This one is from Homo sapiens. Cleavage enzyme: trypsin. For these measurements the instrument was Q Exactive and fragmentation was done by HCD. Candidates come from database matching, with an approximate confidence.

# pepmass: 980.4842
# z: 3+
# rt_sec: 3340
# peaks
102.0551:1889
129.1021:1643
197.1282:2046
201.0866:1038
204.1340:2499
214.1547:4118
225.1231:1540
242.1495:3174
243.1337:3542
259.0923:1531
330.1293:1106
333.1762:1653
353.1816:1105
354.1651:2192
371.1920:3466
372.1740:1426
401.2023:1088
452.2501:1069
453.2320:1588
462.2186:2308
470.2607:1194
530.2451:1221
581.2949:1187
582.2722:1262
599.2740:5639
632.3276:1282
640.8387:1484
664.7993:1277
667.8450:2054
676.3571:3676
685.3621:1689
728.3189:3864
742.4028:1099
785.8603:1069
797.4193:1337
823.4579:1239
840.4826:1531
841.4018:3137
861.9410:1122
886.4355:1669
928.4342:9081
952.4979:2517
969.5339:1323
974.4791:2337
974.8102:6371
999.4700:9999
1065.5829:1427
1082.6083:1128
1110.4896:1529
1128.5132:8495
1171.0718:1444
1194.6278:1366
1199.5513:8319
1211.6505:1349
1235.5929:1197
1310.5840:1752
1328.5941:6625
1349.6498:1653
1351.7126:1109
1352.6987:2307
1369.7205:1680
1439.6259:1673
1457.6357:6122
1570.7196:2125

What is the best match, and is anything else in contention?
- QLEVEKLELQ[+0.9840]SALEEAEASLEHEEGK	firm

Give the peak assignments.
y2 +GK: 204.13
y3 +E: 333.18
y4 +E: 462.22
y5 +H: 599.27
y6 +E: 728.32
y7 +L: 841.40
y8 +S: 928.43
y9 +A: 999.47
y10 +E: 1128.51
y11 +A: 1199.55
y12 +E: 1328.59
y12^2: 664.80
y13 +E: 1457.64
y14 +L: 1570.72
y14^2: 785.86
y22^2: 1235.59
y24^2 +EV: 1349.65
b2 +QL: 242.15
b3 +E: 371.19
b4 +V: 470.26
b7 +EKL: 840.48
b9 +EL: 1082.61
b10 +Q[+0.9840]: 1211.65
b12 +SA: 1369.72
b12^2: 685.36
y1-18: 129.10
y12-18: 1310.58
y13-18: 1439.63
b2-17: 225.12
b3-18: 353.18
b3-17: 354.17
b4-18: 452.25
b4-17: 453.23
b5-18: 581.29
b5-17: 582.27
b7-17: 823.46
b8-17: 952.50
b9-17: 1065.58
b10-17: 1194.63
b11-18^2: 640.84
b12-18: 1351.71
b12-17: 1352.70
b12-18^2: 676.36
b14-18^2: 797.42
b15-18^2: 861.94
a2: 214.15
precursor-18^3: 974.48
precursor-17^3: 974.81
EA internal: 201.09
LE internal: 243.13
EE internal: 259.09
EEA internal: 330.13
ELQ[+0.9840] internal: 372.17
LQ[+0.9840]SA internal: 401.20
imm(E): 102.06

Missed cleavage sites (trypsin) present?
The count is 1, after K6.

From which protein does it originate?
Myosin-6 (MYH6, P13533), residues 1534 to 1559.